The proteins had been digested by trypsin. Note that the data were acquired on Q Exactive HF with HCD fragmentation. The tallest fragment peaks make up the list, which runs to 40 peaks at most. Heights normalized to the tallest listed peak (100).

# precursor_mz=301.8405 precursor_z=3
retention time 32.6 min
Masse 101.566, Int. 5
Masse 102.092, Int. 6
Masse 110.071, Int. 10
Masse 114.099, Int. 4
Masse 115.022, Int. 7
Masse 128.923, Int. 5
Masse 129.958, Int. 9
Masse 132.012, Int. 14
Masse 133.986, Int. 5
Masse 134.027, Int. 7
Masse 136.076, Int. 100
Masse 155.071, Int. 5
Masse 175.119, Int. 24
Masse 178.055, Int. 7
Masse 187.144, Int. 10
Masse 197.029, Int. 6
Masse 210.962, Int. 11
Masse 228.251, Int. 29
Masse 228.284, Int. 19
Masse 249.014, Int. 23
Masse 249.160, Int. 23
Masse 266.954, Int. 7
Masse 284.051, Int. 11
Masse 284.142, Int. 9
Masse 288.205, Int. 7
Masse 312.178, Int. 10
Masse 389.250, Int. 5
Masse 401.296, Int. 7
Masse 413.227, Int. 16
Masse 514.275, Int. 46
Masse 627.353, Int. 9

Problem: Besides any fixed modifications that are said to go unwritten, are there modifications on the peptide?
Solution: No, nothing to report.

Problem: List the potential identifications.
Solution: LYLTTHR - confident

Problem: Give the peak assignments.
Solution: y1 at 175.119; y2 at 312.178; y3 at 413.227; y4 at 514.275; y5 at 627.353; a2 at 249.160; Imm-H at 110.071; Imm-Y at 136.076

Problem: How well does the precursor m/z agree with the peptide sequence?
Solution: The error is +2.5 ppm, given a calculated m/z of 301.8397.